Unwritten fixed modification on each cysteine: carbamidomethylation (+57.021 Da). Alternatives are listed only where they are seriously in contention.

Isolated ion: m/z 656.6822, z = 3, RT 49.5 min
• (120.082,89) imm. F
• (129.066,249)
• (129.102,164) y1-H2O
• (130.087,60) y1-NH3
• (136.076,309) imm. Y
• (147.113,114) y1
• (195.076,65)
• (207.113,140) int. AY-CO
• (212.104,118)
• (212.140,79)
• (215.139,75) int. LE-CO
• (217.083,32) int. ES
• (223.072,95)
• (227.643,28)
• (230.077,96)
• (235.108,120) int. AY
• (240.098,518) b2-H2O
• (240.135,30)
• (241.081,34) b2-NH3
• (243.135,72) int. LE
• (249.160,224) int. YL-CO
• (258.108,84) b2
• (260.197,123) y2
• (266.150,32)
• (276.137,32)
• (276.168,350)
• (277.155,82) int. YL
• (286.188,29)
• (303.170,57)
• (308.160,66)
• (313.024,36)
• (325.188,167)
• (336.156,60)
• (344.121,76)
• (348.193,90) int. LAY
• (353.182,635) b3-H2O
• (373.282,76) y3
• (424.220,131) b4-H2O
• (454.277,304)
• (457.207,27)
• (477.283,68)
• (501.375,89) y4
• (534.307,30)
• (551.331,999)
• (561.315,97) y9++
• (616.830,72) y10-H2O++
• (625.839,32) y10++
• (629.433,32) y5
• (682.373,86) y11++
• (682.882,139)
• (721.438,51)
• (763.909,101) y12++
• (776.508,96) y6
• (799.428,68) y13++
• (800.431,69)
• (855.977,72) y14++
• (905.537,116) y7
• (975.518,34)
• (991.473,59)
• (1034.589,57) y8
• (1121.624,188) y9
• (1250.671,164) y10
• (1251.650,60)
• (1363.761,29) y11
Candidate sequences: {"EQLAYLESEEFQKILK": 0.99}
Elemental formula: C90H142N20O29; Calculated monoisotopic mass: 1967.0252 Da; Error: -0.2 ppm; Protein match: Protein MCM10 homolog (MCM10, Q7L590); Neutral mass: 1967.025 Da

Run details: The sample is from Homo sapiens. Digestion was done with trypsin. MS/MS fragmentation: HCD.